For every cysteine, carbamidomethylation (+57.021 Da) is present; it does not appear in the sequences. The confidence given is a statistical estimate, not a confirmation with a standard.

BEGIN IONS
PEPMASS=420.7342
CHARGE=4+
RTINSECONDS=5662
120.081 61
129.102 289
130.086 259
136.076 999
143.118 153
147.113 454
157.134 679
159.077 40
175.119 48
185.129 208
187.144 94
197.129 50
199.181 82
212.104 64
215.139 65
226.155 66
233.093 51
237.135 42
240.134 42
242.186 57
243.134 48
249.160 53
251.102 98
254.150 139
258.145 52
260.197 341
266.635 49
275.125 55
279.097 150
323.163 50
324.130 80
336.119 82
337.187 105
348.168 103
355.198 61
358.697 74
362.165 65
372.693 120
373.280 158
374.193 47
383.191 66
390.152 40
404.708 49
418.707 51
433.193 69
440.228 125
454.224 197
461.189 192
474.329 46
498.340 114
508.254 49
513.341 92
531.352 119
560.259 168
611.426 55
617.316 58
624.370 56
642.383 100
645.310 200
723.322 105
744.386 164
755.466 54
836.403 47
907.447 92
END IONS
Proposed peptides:
1) ALADHHVYLEGTLLK - 99%
Monoisotopic mass: 1678.9043 Da; Mass error: +2.0 ppm; Intensity explained: 69%; From protein: Fructose-bisphosphate aldolase 2 (aldo-2, P46563); Protein positions: 219-233; Species: Caenorhabditis elegans; Order taken from the database: A1-L2, A3-H5, L9-E10
Ion assignments:
m/z 129.102: y1-H2O
m/z 130.086: y1-NH3
m/z 136.076: Y immonium
m/z 147.113: y1
m/z 157.134: a2
m/z 159.077: GT internal
m/z 185.129: b2
m/z 187.144: y3^2+
m/z 197.129: TL-H2O internal
m/z 215.139: TL internal
m/z 237.135: HV internal
m/z 242.186: y2-H2O
m/z 243.134: LE internal
m/z 260.197: y2
m/z 275.125: HH internal
m/z 323.163: b6^2+
m/z 324.130: ADH internal
m/z 372.693: b7^2+
m/z 373.280: y3
m/z 374.193: HHV internal
m/z 390.152: DHH internal
m/z 454.224: b8^2+
m/z 461.189: ADHH internal
m/z 474.329: y4
m/z 508.254: b5
m/z 513.341: y5-H2O
m/z 531.352: y5
m/z 617.316: a6
m/z 642.383: y6-H2O
m/z 645.310: b6
m/z 744.386: b7
m/z 755.466: y7-H2O
m/z 907.447: b8

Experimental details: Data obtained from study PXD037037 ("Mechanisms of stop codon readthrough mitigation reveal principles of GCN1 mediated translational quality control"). The study covers Caenorhabditis elegans and Homo sapiens. Protein digestion was performed with trypsin. Measured on Q Exactive HF (HCD).